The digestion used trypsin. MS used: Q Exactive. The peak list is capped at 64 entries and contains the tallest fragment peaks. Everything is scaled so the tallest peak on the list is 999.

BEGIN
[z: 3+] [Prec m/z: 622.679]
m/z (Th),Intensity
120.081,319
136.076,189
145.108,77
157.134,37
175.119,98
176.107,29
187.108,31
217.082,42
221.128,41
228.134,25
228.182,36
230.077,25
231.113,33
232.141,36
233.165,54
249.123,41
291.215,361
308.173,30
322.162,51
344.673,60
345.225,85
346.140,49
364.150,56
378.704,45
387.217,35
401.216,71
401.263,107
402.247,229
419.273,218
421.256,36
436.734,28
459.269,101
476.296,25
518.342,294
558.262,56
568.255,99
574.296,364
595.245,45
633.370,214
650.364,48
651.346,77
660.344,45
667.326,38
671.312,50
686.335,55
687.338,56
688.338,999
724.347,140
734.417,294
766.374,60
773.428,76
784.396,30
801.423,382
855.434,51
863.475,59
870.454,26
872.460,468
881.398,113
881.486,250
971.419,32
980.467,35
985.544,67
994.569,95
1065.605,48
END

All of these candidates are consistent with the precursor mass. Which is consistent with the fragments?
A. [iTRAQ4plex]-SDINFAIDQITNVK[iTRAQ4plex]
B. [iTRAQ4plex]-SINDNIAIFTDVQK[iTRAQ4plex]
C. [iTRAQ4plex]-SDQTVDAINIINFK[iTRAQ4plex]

B fits best. Matched b and y ions stand at 3 for A, 16 for B and 2 for C.

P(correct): 0.99
Peak assignments:
y1: 291.22
y2: 419.27
y3: 518.34
y4: 633.37
y5: 734.42
y6: 881.49
y7: 994.57
y8: 1065.61
b1: 232.14
b2: 345.23
b3: 459.27
b4: 574.30
b5: 688.34
b6: 801.42
b7: 872.46
b8: 985.54
y2-H2O: 401.26
y2-NH3: 402.25
y6-H2O: 863.48
b5-NH3: 671.31
b6-NH3: 784.40
b7-NH3: 855.43
a5: 660.34
a6: 773.43
TD internal: 217.08
FT-CO internal: 221.13
IN internal: 228.13
ND internal: 230.08
FT-H2O internal: 231.11
FT internal: 249.12
FTD-H2O internal: 346.14
FTD internal: 364.15
Imm-F: 120.08
whole tag: 145.11